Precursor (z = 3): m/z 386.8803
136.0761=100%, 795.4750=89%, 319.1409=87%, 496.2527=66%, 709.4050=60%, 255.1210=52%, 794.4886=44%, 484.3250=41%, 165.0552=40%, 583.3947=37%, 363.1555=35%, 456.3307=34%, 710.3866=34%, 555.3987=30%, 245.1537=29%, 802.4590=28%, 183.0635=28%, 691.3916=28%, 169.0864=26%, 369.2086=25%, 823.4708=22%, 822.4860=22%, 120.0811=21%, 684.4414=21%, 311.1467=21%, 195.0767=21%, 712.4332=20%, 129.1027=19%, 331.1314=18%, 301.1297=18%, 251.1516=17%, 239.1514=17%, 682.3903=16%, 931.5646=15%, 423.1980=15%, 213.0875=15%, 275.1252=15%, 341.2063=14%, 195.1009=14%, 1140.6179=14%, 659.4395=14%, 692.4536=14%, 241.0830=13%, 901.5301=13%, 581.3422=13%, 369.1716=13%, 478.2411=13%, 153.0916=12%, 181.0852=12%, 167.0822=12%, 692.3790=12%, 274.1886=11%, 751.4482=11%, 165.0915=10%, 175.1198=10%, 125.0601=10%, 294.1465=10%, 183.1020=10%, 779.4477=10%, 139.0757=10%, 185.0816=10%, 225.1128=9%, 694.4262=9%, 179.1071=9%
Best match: QEVRLTIHY [90%]
Elemental formula: C52H83N15O15
Monoisotopic mass: 1157.6193 Da
Explained intensity: 33%
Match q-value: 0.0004
Taxon: Homo sapiens
Stretches of unproven order: Q1-E2, R4-I7, H8-Y9
Assigned peaks:
Imm-Y	136.08
b2-NH3	241.08
y2-H2O	301.13
y2	319.14
internal RLTI	484.33
b4-NH3	496.25
b6-H2O	709.41
b6-NH3	710.39
y6	802.46
b7-H2O	822.49
b7-NH3	823.47
y7	901.53

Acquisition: The sample was taken from Homo sapiens. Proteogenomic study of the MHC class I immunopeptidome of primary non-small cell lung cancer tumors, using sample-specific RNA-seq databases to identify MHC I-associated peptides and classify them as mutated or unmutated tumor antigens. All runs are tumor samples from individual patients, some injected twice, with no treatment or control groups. Sample details: material: lung tumor tissue; clinical group: non-small cell lung carcinoma; extract: MHC class I immunoprecipitation (W6/32), eluted peptides. Protease digestion: not performed. Spectra from orbitrap.